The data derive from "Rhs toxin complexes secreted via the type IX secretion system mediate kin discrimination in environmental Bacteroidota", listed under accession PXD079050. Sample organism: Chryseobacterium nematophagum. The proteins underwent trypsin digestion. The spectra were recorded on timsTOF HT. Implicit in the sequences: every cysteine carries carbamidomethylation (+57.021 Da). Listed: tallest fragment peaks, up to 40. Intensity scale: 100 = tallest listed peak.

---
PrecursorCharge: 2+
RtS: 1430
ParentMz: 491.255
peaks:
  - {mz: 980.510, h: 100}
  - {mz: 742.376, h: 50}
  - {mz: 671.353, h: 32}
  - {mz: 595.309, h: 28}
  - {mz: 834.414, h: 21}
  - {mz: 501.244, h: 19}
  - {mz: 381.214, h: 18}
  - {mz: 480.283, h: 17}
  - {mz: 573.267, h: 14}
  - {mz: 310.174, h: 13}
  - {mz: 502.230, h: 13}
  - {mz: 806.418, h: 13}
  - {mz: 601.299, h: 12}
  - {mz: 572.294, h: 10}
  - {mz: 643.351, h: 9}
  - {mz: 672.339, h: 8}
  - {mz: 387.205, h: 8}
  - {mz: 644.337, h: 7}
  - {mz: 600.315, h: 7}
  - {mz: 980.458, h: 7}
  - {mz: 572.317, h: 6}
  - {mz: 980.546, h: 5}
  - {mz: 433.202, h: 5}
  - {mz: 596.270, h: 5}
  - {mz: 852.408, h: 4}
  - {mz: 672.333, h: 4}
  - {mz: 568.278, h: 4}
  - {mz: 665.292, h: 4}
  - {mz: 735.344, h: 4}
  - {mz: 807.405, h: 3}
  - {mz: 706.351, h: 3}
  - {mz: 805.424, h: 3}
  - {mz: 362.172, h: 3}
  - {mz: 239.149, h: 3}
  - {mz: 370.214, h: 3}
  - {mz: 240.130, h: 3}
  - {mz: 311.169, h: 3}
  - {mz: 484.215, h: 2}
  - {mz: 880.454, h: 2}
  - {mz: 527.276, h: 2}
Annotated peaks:
m/z 310.174: y2
m/z 362.172: internal FDV
m/z 381.214: y3
m/z 387.205: b3
m/z 480.283: y4
m/z 484.215: b4-18
m/z 502.230: b4
m/z 595.309: y5
m/z 601.299: b5
m/z 644.337: a6
m/z 672.333: b6
m/z 742.376: y6
Candidates, best first:
  [-17.0265]-QKFDVAYK (prob. 0.99)
Modified residues: cyclisation to pyroglutamate on the N-terminus
Monoisotopic mass: 980.4967 Da
Intensity explained: 37%
Cleavages seen: 5 of 7
Neutral mass: 980.495 Da
Order taken from the database: Q1-K2, Y7-K8